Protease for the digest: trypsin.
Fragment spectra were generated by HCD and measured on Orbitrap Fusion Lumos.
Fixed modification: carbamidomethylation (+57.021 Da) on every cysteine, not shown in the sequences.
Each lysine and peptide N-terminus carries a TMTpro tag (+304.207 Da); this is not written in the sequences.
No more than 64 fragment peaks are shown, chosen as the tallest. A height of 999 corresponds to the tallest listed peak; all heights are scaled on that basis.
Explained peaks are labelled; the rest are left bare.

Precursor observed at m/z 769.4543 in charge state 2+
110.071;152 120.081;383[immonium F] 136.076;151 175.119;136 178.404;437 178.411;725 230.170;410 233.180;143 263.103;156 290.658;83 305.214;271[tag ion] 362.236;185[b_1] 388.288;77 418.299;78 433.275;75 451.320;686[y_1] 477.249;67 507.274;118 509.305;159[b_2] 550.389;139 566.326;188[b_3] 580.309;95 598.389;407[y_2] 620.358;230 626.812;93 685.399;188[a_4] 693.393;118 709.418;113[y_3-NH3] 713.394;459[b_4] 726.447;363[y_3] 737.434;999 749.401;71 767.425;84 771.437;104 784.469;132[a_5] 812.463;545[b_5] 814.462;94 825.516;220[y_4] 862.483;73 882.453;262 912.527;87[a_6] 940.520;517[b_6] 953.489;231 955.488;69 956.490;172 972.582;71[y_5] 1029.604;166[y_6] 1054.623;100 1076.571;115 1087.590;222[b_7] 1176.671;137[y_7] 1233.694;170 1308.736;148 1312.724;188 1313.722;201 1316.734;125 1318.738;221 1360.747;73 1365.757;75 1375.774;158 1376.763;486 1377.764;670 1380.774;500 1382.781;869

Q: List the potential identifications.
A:
1) GFGFVQFK (confidence 99%)

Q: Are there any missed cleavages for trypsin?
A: No.

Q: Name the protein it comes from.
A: RNA-binding protein 28 (RBM28, Q9NW13), residues 155 to 162.

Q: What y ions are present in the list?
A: y1, y2, y3, y4, y5, y6 and y7.

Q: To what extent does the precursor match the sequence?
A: m/z (calc) = 769.4548; error = -0.6 ppm.